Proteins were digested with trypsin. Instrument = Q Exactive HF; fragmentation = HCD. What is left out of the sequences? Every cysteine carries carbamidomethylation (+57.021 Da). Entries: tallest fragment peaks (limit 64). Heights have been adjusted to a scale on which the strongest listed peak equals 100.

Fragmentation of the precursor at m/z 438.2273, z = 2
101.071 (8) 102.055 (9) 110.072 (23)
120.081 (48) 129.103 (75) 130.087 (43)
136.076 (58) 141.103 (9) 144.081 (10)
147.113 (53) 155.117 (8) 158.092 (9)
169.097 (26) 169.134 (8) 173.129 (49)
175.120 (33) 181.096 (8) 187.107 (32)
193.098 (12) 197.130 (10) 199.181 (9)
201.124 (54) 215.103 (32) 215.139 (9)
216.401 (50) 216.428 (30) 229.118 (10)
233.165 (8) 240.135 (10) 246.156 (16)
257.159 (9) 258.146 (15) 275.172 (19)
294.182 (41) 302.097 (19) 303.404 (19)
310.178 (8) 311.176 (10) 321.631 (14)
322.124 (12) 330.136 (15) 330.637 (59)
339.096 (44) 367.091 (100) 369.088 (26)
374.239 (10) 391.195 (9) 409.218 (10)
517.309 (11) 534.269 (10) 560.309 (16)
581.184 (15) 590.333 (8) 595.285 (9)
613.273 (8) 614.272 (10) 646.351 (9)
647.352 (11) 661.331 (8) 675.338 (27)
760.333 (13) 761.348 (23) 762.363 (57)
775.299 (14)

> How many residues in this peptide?
The peptide has 8 residues.

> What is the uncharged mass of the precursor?
First m/z − 1.00728, then × 2: 874.440 Da.

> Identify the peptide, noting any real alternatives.
LSDADVQK, probability 0.99

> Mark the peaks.
imm. Q: 101.07
y1-18: 129.10
y1-17: 130.09
y1: 147.11
a2: 173.13
b2: 201.12
y2-18: 257.16
y2-17: 258.15
y2: 275.17
internal DAD: 302.10
y3: 374.24
y5: 560.31
y6: 675.34
y7: 762.36